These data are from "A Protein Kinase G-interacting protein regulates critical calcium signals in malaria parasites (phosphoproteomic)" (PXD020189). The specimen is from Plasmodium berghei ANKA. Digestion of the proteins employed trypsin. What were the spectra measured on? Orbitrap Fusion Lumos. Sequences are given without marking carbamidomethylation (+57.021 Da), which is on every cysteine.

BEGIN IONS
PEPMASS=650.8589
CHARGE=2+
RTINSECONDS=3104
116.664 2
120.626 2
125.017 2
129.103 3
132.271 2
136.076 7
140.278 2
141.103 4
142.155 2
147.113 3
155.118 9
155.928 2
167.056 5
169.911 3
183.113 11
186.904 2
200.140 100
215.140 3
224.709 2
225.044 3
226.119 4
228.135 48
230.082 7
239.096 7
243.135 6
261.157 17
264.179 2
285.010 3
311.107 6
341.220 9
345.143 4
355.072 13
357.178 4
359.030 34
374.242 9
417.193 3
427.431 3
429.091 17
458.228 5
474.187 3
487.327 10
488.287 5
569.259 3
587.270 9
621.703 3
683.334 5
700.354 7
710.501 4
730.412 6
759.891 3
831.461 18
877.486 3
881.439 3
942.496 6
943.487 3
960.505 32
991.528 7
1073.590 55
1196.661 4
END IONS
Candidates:
- NIIETNELINK | firm
Modifications: none
Chemical formula: C56H97N15O20
Mass error: -0.1 ppm
Cleavages seen: 8 of 10
From protein: Structural maintenance of chromosomes protein 1, putative (PBANKA_0917500, A0A509APU6)
Residues: 1040-1050
Protein's organism: Plasmodium berghei
Observed mass: 1299.703 Da
Matched peaks: y1 at 147.11, y2 at 261.16, y3 at 374.24, y4 at 487.33, y6 at 730.41, y7 at 831.46, y8 at 960.51, y9 at 1073.59, b2 at 228.14, b3 at 341.22, y1-18 at 129.10, y8-18 at 942.50, y8-17 at 943.49, a2 at 200.14, int. IE-28 at 215.14, int. IE at 243.14, int. ETN at 345.14, int. NEL at 357.18, int. IETN at 458.23, int. ETNE at 474.19